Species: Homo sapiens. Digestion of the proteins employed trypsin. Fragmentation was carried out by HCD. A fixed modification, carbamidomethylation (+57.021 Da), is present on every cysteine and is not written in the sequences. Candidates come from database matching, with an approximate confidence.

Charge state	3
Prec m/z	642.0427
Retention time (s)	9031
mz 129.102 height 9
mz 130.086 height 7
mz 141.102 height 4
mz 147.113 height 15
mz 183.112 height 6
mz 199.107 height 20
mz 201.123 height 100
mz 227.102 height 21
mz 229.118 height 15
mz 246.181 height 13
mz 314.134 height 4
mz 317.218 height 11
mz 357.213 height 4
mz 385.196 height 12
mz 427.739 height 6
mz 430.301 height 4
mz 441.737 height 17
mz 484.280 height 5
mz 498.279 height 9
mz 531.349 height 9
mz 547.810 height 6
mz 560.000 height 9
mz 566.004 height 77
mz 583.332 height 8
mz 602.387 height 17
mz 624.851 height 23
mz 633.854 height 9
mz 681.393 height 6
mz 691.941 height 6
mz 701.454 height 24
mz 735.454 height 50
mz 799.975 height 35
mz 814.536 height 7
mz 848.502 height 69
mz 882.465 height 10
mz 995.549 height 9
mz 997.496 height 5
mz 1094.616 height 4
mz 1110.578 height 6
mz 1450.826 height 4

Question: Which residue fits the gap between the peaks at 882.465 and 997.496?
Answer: The spacing comes out at 115.031. That corresponds to aspartate (D), residue mass 115.027.

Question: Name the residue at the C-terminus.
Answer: K = lysine.

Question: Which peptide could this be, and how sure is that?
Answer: DLPESALRDLIVATIAVK
Probability correct: 99%

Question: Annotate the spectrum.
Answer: 147.113: y1, 246.181: y2, 317.218: y3, 430.301: y4, 531.349: y5, 602.387: y6, 701.454: y7, 814.536: y8, 691.941: y13(2+), 735.454: y14(2+), 799.975: y15(2+), 848.502: y16(2+), 566.004: y16(3+), 229.118: b2, 882.465: b8, 441.737: b8(2+), 997.496: b9, 1110.578: b10, 129.102: y1-18, 130.086: y1-17, 201.123: a2, 199.107: int PE-28, 227.102: int PE, 314.134: int PES, 357.213: int ATIA